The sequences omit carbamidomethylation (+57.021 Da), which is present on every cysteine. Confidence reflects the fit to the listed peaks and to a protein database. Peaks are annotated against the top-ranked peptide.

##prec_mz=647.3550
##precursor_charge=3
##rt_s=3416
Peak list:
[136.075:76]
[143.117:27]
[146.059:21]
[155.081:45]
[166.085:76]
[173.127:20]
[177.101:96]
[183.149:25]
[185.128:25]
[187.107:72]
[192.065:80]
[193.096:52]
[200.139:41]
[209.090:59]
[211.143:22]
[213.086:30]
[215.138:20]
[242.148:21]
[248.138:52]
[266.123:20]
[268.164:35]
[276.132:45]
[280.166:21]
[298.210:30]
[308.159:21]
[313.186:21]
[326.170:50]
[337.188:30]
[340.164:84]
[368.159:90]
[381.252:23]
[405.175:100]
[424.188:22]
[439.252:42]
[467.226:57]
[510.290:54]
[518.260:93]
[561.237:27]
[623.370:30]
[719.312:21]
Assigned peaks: 136.075 [immonium Y], 510.290 [b5-H2O], 326.170 [b3-H2O], 439.252 [b4-H2O], 213.086 [b2-H2O], 623.370 [b6-H2O], 561.237 [y4], 424.188 [y3], 719.312 [y6]
Ranked matches: {"ETLLALLPGLSISAHQNY": "60%", "something else": "40%"}

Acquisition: Peptides were produced with trypsin as the protease. Precursors were fragmented using HCD.